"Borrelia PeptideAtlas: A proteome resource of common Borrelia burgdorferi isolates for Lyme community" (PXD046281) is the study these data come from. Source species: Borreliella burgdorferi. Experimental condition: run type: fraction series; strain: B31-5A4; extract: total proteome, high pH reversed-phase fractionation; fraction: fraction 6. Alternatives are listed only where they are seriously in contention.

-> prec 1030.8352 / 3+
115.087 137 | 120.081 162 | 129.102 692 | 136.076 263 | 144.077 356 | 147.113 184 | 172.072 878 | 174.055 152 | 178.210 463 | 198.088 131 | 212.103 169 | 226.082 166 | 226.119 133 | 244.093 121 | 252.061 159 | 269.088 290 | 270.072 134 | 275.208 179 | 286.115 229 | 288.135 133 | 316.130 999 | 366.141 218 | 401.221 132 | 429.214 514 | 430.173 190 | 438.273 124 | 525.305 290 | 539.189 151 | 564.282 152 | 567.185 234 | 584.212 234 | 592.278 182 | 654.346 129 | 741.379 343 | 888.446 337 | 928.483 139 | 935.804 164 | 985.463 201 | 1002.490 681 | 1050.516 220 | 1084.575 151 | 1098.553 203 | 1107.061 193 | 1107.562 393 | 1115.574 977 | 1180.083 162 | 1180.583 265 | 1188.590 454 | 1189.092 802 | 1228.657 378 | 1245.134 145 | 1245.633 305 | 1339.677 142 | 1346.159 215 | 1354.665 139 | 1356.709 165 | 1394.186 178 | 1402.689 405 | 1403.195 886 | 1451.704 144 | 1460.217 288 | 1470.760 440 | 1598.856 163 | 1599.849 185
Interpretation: no peptide assigned
Neutral mass: 3089.484 Da